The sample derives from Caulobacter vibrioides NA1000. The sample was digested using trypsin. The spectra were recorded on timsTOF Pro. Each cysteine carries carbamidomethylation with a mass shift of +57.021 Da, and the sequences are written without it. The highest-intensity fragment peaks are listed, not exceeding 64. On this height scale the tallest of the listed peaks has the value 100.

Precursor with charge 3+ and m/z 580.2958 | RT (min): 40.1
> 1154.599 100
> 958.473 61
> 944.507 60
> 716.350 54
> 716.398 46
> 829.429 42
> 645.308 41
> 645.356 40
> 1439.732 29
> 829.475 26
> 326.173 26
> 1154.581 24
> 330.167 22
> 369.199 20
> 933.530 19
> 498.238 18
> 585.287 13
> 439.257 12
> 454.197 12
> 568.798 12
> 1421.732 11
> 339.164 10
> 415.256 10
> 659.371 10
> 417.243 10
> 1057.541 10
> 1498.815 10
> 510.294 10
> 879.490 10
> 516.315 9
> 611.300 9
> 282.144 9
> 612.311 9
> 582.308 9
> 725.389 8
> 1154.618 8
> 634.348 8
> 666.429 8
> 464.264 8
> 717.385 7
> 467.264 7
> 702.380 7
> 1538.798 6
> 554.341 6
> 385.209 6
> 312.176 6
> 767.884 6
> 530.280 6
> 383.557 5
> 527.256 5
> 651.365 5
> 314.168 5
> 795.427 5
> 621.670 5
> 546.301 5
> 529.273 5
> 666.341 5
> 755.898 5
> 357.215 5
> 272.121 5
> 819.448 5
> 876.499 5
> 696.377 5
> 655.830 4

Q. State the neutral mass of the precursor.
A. Taking the proton mass 1.00728 off the m/z and then multiplying by 3 gives 1737.866 Da.

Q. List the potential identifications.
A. EAVGDLPVELAFEGHR [99%]

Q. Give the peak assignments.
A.
282.144: b3-H2O
312.176: y2
314.168: int ELA
326.173: int DLP
339.164: b4-H2O
369.199: y3
385.209: int VGDL
439.257: int LPVE
454.197: b5-H2O
498.238: y4
510.294: int PVELA
529.273: y9++
568.798: y10-H2O++
585.287: b6
634.348: y11++
645.308: y5
716.350: y6
829.429: y7
958.473: y8
1057.541: y9
1154.599: y10
1421.732: y13-H2O
1439.732: y13
1538.798: y14
Probably mixed in: TLDLAEVIER, 2+, precursor 579.82. Ions: b3 330.167, y3 417.243, y4 516.315, y5 645.356, y7 829.475, y8 944.507